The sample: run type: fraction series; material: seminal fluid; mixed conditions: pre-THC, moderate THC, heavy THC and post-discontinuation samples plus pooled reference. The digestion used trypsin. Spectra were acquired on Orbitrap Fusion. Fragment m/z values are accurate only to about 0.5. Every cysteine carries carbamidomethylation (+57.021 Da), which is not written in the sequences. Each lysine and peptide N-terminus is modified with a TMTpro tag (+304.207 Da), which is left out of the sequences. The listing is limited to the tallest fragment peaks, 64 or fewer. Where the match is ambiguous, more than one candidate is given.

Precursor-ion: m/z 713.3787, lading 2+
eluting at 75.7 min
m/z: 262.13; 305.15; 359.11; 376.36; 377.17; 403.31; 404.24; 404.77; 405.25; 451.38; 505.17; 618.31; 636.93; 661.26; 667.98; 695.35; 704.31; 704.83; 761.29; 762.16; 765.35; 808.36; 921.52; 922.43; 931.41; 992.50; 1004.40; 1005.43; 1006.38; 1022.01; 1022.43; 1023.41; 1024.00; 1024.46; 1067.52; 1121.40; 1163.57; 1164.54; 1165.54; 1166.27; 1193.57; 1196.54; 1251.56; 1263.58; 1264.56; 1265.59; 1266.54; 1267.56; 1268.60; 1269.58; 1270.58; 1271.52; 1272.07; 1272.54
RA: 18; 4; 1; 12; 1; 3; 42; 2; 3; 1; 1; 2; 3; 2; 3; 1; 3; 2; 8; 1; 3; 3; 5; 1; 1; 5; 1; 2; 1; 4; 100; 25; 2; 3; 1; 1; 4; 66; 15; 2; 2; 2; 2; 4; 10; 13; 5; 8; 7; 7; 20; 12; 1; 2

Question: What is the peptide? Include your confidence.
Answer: {"VPCFLAGDSR": "secure, 99%"}

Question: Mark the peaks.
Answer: 262.13 y2 +SR, 765.35 y7, 1022.43 y9 +PC, 404.24 b1 +V, 661.26 b3 +PC, 808.36 b4 +F, 921.52 b5 +L, 992.50 b6 +A, 1164.54 b8 +GD, 1251.56 b9 +S, 376.36 a1, 704.31 prec-H2O(2+), 922.43 b5+i, 1023.41 y9+i, 1165.54 b8+i

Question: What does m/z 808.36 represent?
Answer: m/z 808.36 represents b4, namely the first 4 residues (VPCF), charge 1+.

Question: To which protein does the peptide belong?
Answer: Lactoperoxidase (EGK_08576, G7NHR9), residues 363 to 372 (shared; other genes: 1).

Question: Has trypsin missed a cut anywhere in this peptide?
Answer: No site was missed.